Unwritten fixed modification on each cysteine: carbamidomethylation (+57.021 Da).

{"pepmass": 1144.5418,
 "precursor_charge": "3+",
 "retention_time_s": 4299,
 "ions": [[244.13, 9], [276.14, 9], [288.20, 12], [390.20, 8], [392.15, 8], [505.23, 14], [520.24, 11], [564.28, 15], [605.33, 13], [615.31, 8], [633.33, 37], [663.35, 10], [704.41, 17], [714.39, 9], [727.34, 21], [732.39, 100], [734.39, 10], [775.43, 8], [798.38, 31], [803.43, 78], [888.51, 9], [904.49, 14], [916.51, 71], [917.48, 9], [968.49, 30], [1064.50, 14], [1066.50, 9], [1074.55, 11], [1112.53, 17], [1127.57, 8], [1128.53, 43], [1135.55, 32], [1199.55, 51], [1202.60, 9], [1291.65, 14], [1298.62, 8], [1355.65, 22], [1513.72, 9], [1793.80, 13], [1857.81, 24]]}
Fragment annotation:
mz,ion
288.20,y2 +LR
564.28,y4 +M(+15.99)E
727.34,y5 +Y
798.38,y6 +A
968.49,y8 +GL
1128.53,y9 +C
1199.55,y10 +A
1298.62,y11 +V
1355.65,y12 +G
1513.72,y14 +GT
1857.81,y18
276.14,b2 +M(+15.99)K
1074.55,b10
663.35,y5-CH4SO
734.39,y6-CH4SO
904.49,y8-CH4SO
1135.55,y10-CH4SO
1291.65,y12-CH4SO
1793.80,y18-CH4SO
What it could be:
1) M(+15.99)KLEDGILSAQGTTLGGDDGTGVACGLAYM(+15.99)ELR (prob. 0.90)
Modifications: oxidation on M1 and oxidation on M30; Elemental formula: C142H235N39O53S3; Theoretical neutral mass: 3430.6055 Da; Precursor error: -0.5 ppm; Share of listed intensity explained: 45%; Backbone bonds with an ion: 13 of 32; Neutral mass: 3430.604 Da; Residues the ladder does not order: M1-K2, L3-A10, Q11-L15, G16-D19, G20-T21, G26-L27, M30-E31, L32-R33

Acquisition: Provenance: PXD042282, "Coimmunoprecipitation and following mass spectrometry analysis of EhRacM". Biological source: Entamoeba histolytica HM-1:IMSS. Experimental condition: strain: HM-1:IMSS; material: trophozoites; genotype: HA-EhRacM overexpression; treatment: DSP crosslinking; medium: BIS medium; extract: anti-HA co-immunoprecipitation eluate. Proteolysis: trypsin. Acquired on Orbitrap Fusion Lumos.